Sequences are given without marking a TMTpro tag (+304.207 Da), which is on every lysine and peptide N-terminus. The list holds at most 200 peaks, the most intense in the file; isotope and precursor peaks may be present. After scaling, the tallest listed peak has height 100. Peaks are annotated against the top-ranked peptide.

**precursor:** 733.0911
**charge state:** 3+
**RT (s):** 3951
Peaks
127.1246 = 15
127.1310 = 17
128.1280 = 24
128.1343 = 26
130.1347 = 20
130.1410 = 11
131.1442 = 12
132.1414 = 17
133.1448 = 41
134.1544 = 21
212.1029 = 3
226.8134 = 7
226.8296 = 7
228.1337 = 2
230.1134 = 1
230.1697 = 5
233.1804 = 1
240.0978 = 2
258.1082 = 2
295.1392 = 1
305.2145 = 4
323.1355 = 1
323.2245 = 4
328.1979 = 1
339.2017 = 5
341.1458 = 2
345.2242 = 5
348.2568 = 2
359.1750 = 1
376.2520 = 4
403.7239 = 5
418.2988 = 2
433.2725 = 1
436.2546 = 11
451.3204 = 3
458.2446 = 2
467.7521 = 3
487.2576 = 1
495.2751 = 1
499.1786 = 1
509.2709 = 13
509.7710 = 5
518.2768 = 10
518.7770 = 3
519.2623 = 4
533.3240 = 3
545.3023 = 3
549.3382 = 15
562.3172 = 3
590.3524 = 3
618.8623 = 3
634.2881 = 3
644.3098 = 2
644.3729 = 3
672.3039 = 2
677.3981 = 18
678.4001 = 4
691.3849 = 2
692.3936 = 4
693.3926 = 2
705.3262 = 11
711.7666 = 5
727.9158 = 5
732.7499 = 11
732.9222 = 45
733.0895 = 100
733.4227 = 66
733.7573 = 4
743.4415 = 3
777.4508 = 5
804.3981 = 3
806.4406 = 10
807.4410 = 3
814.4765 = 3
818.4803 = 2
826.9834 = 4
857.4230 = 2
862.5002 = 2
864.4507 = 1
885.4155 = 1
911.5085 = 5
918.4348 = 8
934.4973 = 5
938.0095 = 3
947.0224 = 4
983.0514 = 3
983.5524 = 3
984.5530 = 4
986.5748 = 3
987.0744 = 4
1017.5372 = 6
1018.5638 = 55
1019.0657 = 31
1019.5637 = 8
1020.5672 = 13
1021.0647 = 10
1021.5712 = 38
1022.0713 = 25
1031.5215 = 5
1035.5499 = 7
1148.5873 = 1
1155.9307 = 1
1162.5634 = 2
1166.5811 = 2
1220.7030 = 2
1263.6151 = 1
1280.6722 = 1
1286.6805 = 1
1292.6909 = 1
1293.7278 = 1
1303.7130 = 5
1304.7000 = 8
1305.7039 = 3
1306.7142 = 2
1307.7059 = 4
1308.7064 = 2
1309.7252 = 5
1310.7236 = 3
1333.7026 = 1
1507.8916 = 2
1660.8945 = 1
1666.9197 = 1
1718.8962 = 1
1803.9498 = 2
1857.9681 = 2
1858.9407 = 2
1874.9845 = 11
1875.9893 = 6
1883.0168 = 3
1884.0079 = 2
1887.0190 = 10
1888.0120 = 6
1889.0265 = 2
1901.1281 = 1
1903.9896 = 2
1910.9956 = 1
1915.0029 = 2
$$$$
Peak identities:
ion	m/z
reporter	127.12
reporter	127.13
reporter	128.13
reporter	128.13
reporter	130.13
reporter	130.14
reporter	131.14
reporter	132.14
reporter	133.14
reporter	134.15
whole tag	305.21
y(3)-NH3	328.20
y(3)	345.22
a(1)	348.26
b(1)	376.25
b(2)	433.27
y(5)	545.30
b(3)	562.32
b(6)++	590.35
b(7)++	618.86
y(6)	644.37
b(8)++	692.39
b(9)++	727.92
precursor+++	733.09
precursor+++ 13C	733.42
precursor+++ 13C2	733.76
y(7)	743.44
b(10)++	777.45
y(8)	814.48
y(13)++	818.48
b(11)++	826.98
b(12)++	862.50
y(15)++	911.51
y(10)	1018.56
y(10) 13C	1019.56
y(12)	1507.89
Assignment: AGEQGKGFAVVAEAVR
Assignment confidence: 99%
Alternatives: none in contention
PTMs: only the fixed ones
Calculated monoisotopic mass: 2196.2512 Da
Precursor mass error: +0.1 ppm
Precursor neutral mass: 2196.251 Da
Order taken from the database: G5-K6, A14-R16

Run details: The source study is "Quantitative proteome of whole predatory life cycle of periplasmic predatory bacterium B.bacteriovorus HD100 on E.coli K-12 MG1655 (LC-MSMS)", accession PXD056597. The material is from Bdellovibrio bacteriovorus HD100. Recorded for this sample: strain: HD100 and K-12 MG1655; material: cell pellet; genotype: wild type; medium: Ca/HEPES buffer. Enzymatic digestion was performed using trypsin. MS used: Orbitrap Fusion Lumos.